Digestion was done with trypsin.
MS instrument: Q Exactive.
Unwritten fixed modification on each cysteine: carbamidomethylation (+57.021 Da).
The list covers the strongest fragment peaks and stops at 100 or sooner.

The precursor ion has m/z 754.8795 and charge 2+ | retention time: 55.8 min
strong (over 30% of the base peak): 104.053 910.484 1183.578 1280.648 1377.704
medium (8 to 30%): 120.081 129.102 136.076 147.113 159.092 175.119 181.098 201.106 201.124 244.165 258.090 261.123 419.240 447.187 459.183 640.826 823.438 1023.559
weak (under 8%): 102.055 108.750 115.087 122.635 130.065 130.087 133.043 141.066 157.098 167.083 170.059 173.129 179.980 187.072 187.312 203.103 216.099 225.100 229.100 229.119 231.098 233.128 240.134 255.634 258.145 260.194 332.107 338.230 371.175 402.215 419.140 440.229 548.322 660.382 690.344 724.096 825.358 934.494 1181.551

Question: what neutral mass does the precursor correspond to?
1507.744 Da, calculated as (m/z − 1.00728) × 2.

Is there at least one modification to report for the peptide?
No modification to report.

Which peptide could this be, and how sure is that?
MPPCISYQIPFR
P(correct): 90%

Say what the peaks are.
104.053  imm M
120.081  imm F
133.043  imm C(cam)
136.076  imm Y
173.129  int(IS-28)
175.119  y1
201.106  a2
201.124  int(IS)
229.100  b2
258.090  int(PC)
371.175  int(PCI)
402.215  y3-17
419.240  y3
640.826  y10^2
660.382  y5
823.438  y6
910.484  y7
1023.559  y8
1183.578  y9
1280.648  y10
1377.704  y11